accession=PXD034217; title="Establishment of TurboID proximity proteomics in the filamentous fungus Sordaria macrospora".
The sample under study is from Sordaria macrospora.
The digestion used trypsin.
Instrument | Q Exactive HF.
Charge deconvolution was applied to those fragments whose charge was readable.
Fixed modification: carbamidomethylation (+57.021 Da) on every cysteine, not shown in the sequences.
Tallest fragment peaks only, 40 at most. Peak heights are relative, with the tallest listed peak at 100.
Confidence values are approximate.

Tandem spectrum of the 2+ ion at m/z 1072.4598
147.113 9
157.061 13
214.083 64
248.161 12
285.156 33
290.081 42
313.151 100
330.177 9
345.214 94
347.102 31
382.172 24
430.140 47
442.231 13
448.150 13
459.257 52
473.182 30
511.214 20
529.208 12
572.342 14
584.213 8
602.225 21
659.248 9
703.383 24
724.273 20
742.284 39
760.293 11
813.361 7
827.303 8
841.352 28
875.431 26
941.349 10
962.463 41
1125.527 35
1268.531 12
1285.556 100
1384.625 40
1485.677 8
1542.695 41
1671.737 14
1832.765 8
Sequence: (+27.99)-AGGVCEGTVCYSGDMLNPTK
P(correct): 0.85
Runners-up: anything else (0.15)
PTMs: formylation on the N-terminus
Molecular formula: C87H138N24O33S3
Calculated monoisotopic mass: 2142.9020 Da
Precursor mass error: +1.4 ppm
Explained intensity: 86%
Bond coverage: 17 of 19
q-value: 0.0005
Protein match: Pyruvate carboxylase (SMACR_05967, A0A8S8ZUM7)
Species: Sordaria macrospora
Annotated peaks: 147.113 = y1; 248.161 = y2; 345.214 = y3; 459.257 = y4; 572.342 = y5; 703.383 = y6; 875.431 = y8; 962.463 = y9; 1125.527 = y10; 1285.556 = y11; 1384.625 = y12; 1485.677 = y13; 1542.695 = y14; 1671.737 = y15; 157.061 = b2; 214.083 = b3; 313.151 = b4; 473.182 = b5; 602.225 = b6; 659.248 = b7; 760.293 = b8; 442.231 = y4-NH3; 1268.531 = y11-NH3; 584.213 = b6-H2O; 742.284 = b8-H2O; 841.352 = b9-H2O; 285.156 = a4; 290.081 = internal CE; 347.102 = internal CEG; 448.150 = internal CEGT